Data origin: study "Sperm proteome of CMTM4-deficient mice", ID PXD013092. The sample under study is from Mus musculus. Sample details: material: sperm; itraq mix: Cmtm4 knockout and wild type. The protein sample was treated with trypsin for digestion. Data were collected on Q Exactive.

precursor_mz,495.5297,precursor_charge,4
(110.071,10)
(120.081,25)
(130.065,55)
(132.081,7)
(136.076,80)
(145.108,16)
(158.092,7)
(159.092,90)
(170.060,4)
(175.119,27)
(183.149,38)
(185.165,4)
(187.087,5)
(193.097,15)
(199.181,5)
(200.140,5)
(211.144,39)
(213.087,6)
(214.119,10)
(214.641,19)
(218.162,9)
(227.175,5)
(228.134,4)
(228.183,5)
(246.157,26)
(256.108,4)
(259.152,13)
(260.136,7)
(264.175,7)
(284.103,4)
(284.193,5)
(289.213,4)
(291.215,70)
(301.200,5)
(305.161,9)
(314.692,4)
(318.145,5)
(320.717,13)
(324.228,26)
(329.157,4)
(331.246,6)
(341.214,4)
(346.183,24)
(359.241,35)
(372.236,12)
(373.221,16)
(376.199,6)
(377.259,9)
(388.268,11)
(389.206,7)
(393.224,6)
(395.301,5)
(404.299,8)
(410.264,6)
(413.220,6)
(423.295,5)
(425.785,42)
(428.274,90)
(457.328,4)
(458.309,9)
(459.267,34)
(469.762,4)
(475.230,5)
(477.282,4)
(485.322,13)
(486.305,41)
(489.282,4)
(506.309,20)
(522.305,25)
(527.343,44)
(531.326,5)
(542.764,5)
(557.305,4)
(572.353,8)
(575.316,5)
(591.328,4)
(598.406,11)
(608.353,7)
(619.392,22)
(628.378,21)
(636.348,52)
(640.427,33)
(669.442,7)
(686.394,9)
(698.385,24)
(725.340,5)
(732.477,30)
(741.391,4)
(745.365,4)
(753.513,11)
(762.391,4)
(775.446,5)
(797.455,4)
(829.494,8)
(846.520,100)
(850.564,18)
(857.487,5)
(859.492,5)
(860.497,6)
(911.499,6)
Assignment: [iTRAQ4plex]-TIYNWSGYPLLVHK[iTRAQ4plex], probability 99%
Elemental formula: C90[13C]6H143N21[15N]2O22
Theoretical neutral mass: 1978.0920 Da
Precursor mass error: -1.2 ppm
Matched intensity: 52%
Backbone bonds with an ion: 10 of 13
Protein's organism: Mus musculus
Measured neutral mass: 1978.090 Da
Residues the ladder does not order: W5-Y8
Ions assigned:
291.215 → y1
428.274 → y2
214.641 → y2++
527.343 → y3
264.175 → y3++
640.427 → y4
320.717 → y4++
753.513 → y5
377.259 → y5++
850.564 → y6
425.785 → y6++
284.193 → y6+++
246.157 → b1
359.241 → b2
522.305 → b3
636.348 → b4
410.264 → y2-H2O
218.162 → a1
331.246 → a2
608.353 → a4
183.149 → int PL-CO
199.181 → int LL-CO
211.144 → int PL
227.175 → int LL
318.145 → int GYP
324.228 → int PLL
423.295 → int PLLV
110.071 → immonium H
136.076 → immonium Y
159.092 → immonium W
145.108 → whole tag